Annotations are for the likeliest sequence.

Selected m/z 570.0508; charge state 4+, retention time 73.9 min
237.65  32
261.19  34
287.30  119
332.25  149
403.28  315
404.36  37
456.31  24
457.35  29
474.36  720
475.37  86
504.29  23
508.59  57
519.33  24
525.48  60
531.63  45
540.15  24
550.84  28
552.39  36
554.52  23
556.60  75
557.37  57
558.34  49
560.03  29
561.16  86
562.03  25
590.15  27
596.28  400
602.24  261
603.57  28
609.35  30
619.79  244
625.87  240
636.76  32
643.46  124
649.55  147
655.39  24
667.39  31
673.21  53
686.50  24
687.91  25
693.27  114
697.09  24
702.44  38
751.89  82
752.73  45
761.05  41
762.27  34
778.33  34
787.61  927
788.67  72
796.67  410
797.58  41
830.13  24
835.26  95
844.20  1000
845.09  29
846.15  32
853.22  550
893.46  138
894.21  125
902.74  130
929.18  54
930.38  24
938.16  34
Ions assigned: 261.19 = y2, 332.25 = y3, 403.28 = y4, 474.36 = y5, 686.50 = y7, 693.27 = y20+++, 835.26 = b8, 761.05 = b14++, 796.67 = b15++, 853.22 = b16++, 902.74 = b17++, 602.24 = b17+++, 456.31 = y5-H2O, 609.35 = b6-H2O, 751.89 = b14-H2O++, 787.61 = b15-H2O++, 844.20 = b16-H2O++, 893.46 = b17-H2O++, 287.30 = y6++ or a3, 404.36 = y4 isotope, 475.37 = y5 isotope
Candidates:
1. EANAQLAHLKEEGEALVAAANK: near certain, 99%
Modifications: none; From protein: ATP synthase subunit b (atpF, Q8A9U9); Residues: 53-74; Taxon: Bacteroides thetaiotaomicron; Order taken from the database: E1-A2, N3-H8, L9-E14, N21-K22

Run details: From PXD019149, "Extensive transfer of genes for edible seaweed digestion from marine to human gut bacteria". Source species: Bacteroides thetaiotaomicron. Proteins were digested with trypsin. Instrument: LTQ Orbitrap Classic (fragmentation by CID). Fragment masses are of low resolution, good to about 0.5 m/z.